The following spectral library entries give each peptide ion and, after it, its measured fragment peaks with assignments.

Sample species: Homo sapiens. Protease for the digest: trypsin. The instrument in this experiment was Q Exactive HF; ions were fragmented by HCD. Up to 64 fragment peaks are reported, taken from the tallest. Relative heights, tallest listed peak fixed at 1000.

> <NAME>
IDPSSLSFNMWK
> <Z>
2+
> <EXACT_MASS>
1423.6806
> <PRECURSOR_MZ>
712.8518
| m/e | Rel. Int. | ion |
| --- | --- | --- |
| 120.081 | 596 | imm(F) |
| 129.102 | 497 | y1-H2O |
| 130.086 | 168 | y1-NH3 |
| 136.075 | 245 |  |
| 147.113 | 403 | y1 |
| 157.097 | 417 | PS-CO internal |
| 159.078 | 84 |  |
| 159.091 | 324 | imm(W) |
| 167.082 | 182 | PS-H2O internal |
| 173.129 | 154 |  |
| 175.119 | 197 |  |
| 177.102 | 181 |  |
| 183.113 | 208 |  |
| 185.092 | 602 | PS internal |
| 185.165 | 99 |  |
| 187.144 | 703 |  |
| 197.129 | 105 |  |
| 199.181 | 107 |  |
| 201.123 | 478 | a2 |
| 205.098 | 136 |  |
| 211.144 | 90 |  |
| 213.087 | 128 | DP internal |
| 215.139 | 282 |  |
| 221.129 | 120 |  |
| 229.118 | 279 | b2 |
| 232.141 | 188 |  |
| 234.124 | 147 | FN-CO internal |
| 240.099 | 120 |  |
| 240.135 | 141 |  |
| 244.167 | 108 |  |
| 246.127 | 93 |  |
| 254.114 | 272 | PSS-H2O internal |
| 262.119 | 282 | FN internal |
| 272.123 | 249 | PSS internal |
| 300.118 | 86 | DPS internal |
| 303.974 | 485 |  |
| 333.192 | 386 | y2 |
| 357.215 | 111 |  |
| 367.198 | 91 |  |
| 385.206 | 138 | PSSL internal |
| 464.232 | 195 | y3 |
| 482.228 | 89 | b5-H2O |
| 497.746 | 278 | y8-H2O++ |
| 578.275 | 161 | y4 |
| 590.283 | 102 | y10-NH3++ |
| 598.792 | 1000 | y10++ |
| 703.888 | 90 |  |
| 725.344 | 287 | y5 |
| 812.376 | 786 | y6 |
| 848.392 | 86 |  |
| 864.390 | 116 |  |
| 902.518 | 117 |  |
| 903.526 | 369 |  |
| 904.533 | 465 |  |
| 925.461 | 392 | y7 |
| 961.490 | 161 |  |
| 995.472 | 219 | y8-NH3 |
| 1012.491 | 878 | y8 |
| 1047.571 | 92 |  |
| 1081.504 | 113 | y9-H2O |
| 1099.523 | 961 | y9 |
| 1109.504 | 92 |  |
| 1196.577 | 558 | y10 |
| 1311.618 | 109 |  |
Confidence: confident, 99%